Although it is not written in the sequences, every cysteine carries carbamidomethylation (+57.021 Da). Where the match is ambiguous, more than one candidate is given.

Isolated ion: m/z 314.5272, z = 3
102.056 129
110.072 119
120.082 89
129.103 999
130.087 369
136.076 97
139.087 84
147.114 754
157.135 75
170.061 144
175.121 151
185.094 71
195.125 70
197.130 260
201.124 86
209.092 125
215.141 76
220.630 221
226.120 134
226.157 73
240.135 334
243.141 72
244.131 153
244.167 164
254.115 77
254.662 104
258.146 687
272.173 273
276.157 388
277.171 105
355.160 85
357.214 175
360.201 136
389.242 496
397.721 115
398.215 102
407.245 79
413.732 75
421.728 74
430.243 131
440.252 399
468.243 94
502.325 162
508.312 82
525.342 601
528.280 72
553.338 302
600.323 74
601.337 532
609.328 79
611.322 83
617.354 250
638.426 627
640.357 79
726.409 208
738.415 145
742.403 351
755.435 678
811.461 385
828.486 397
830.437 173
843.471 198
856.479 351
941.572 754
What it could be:
1. PAAISIEIK 45%
2. something unlisted 55%
Precursor neutral mass: 940.560 Da
Explained peaks: y1-18 (129.103), y1 (147.114), parent (941.572), a6 (525.342), y3 (389.242), b5 (440.252), y1-17 (130.087), b3 (240.135), b6 (553.338), y4 (502.325), imm. E (102.056), y3^2 (195.125)

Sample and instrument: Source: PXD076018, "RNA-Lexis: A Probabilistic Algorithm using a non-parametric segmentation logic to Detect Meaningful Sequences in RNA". Organism of origin: Homo sapiens. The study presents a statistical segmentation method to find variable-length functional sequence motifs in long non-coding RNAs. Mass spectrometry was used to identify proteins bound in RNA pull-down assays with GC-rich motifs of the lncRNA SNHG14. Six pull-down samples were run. The enzyme used for digestion was trypsin. Instrument used: Orbitrap Exploris 480. Fragment peaks have been charge-reduced to 1+ wherever their charge could be determined.